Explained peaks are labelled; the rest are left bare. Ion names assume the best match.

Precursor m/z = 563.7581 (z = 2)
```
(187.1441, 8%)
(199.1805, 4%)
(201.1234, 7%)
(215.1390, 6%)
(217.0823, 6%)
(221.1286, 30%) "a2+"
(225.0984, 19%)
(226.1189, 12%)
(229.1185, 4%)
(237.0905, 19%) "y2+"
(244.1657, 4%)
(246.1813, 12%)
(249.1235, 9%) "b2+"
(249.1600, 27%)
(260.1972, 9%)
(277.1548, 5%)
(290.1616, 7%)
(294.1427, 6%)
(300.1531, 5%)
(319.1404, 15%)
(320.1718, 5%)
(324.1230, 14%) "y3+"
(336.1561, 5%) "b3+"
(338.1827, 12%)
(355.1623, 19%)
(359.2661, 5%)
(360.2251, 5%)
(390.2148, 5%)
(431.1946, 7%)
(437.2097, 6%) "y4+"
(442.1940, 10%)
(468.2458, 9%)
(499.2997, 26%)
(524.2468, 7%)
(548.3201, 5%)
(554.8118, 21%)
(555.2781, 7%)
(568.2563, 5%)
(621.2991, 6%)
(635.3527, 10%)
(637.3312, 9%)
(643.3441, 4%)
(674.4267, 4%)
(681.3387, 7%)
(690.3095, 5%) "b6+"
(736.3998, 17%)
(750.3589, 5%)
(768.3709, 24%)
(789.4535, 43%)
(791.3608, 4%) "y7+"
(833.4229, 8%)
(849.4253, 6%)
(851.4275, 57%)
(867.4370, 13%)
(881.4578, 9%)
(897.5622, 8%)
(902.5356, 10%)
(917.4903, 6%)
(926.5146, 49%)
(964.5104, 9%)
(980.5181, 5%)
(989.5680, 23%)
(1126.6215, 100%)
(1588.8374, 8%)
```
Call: TFSPQEISAM(ox)
Confidence: 0.75
Also possible: none found

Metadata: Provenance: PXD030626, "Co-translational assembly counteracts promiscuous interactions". Species of origin: Saccharomyces cerevisiae. Sample details: material: affinity pull-down eluate. Cleavage enzyme: trypsin. The instrument in this experiment was Orbitrap Fusion Lumos. The peak lists were processed by MaxQuant, which moves fragments of known charge to their 1+ m/z.